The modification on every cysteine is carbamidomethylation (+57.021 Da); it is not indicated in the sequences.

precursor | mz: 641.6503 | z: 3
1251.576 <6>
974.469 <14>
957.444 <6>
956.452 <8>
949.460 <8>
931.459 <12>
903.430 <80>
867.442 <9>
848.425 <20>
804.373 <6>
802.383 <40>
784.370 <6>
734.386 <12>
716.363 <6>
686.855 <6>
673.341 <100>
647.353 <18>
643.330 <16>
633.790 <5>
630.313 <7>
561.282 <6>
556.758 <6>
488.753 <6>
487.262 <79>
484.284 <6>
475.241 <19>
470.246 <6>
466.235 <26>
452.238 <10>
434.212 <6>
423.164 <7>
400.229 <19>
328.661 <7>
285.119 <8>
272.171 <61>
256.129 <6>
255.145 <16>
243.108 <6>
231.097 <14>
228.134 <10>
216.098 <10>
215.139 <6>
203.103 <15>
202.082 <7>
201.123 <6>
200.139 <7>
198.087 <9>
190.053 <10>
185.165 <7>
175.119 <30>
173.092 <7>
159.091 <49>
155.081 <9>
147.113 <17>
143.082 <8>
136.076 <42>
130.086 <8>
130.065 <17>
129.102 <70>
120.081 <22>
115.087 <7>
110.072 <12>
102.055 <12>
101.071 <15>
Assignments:
175.119: y1
272.171: y2
400.229: y3
487.262: y4
673.341: y5
802.383: y6
903.430: y7
974.469: y8
484.284: b5
647.353: b6
734.386: b7
848.425: b8
475.241: b9^2
561.282: b11^2
255.145: y2-NH3
328.661: y5-NH3^2
956.452: y8-H2O
957.444: y8-NH3
931.459: b9-H2O
466.235: b9-H2O^2
155.081: int TA-H2O
173.092: int TA
198.087: int NT-H2O
200.139: int LN-CO
202.082: int SN
203.103: int TE-CO
216.098: int NT
228.134: int LN
231.097: int TE
243.108: int NAG
101.071: imm. Q
102.055: imm. E
136.076: imm. Y
159.091: imm. W
Suggested sequence: KLNAGYSNTATEWSQPR (confidence 99%)
Mods: none | Elemental formula: C83H127N25O28 | Monoisotopic mass: 1921.9282 Da | Precursor mass error: +0.4 ppm | Backbone bonds with an ion: 12 of 16 | Taxon: Homo sapiens | Measured neutral mass: 1921.929 Da | Residues whose order the peaks leave open: K1-G5

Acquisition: Origin (species): Homo sapiens. Sample details: strain: primary erythroid progenitor (CFU-E) cells; material: whole cell lysate; clinical group: healthy donor; treatment: unstimulated, growth factor deprived; method: label-free LC-MS/MS, Q Exactive. The peptides come from proteins digested with trypsin. MS2 fragmentation method: HCD.